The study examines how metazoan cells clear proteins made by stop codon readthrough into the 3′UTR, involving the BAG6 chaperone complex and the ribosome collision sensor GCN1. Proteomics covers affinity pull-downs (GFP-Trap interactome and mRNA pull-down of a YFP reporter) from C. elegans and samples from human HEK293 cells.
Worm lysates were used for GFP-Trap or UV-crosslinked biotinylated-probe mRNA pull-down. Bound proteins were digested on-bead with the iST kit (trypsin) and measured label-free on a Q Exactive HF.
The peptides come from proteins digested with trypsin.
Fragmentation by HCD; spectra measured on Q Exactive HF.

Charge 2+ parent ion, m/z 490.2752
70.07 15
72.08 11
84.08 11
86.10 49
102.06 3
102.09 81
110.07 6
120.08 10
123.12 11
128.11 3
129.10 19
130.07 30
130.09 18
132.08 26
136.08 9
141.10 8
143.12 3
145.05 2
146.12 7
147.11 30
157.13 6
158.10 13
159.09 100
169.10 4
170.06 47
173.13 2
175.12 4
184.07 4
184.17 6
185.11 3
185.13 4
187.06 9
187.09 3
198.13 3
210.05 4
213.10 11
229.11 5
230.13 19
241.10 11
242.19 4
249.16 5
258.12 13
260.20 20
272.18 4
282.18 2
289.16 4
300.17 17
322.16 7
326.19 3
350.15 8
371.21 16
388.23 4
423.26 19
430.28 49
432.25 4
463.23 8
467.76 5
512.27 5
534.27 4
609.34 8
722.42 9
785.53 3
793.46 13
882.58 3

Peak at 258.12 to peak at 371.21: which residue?
The spacing comes out at 113.09. That corresponds to leucine or isoleucine (L/I), residue mass 113.08.

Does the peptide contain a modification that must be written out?
No.

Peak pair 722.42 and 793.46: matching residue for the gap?
Here the gap is 71.04, a match for alanine (A) with its residue mass of 71.04.

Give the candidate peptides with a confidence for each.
{"WALWYLK": "99%"}

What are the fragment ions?
84.08 = Imm-K-NH3 | 86.10 = Imm-L/I | 129.10 = y(1)-H2O | 130.09 = y(1)-NH3 | 136.08 = Imm-Y | 147.11 = y(1) | 159.09 = Imm-W | 230.13 = a(2) | 242.19 = y(2)-H2O | 258.12 = b(2) | 260.20 = y(2) | 371.21 = b(3) | 423.26 = y(3) | 463.23 = internal LWY | 534.27 = internal ALWY | 609.34 = y(4) | 722.42 = y(5) | 793.46 = y(6)

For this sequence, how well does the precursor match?
m/z calculated: 490.2736. Resulting error: +3.2 ppm.

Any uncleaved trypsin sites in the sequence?
Zero missed sites.